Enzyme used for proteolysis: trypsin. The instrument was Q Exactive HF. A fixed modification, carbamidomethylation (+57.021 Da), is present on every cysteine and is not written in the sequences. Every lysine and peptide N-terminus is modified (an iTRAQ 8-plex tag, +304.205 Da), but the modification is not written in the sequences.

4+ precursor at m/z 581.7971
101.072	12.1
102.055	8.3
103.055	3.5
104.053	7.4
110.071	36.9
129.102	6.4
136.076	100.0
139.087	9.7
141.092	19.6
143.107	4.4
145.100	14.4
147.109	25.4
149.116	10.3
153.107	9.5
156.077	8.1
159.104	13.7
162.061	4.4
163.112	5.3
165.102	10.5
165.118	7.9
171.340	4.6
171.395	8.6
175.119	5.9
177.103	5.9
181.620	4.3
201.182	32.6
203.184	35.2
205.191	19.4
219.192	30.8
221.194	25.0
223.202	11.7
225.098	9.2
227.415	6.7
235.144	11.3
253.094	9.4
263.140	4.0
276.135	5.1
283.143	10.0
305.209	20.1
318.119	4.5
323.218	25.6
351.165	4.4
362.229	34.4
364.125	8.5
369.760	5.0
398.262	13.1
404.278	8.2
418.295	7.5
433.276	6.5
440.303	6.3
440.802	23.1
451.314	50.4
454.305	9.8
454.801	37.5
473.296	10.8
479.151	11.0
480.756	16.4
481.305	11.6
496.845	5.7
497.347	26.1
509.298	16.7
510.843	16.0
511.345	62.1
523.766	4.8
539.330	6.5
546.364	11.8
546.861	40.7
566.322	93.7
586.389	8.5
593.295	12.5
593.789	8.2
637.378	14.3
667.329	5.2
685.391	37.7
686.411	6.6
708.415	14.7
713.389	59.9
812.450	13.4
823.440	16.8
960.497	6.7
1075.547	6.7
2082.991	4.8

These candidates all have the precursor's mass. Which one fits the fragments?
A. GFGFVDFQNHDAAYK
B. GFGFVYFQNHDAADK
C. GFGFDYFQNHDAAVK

B fits best. The counts of b and y ions that match are 6 for A, 11 for B and 5 for C.

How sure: high, 90%
Ions assigned:
mz,ion
451.314,y1
637.378,y3
708.415,y4
823.440,y5
960.497,y6
480.756,y6^2
362.229,b1
509.298,b2
566.322,b3
713.389,b4
812.450,b5
593.295,y8-17^2
481.305,a2
685.391,a4
101.072,imm(Q)
110.071,imm(H)
136.076,imm(Y)
305.209,whole tag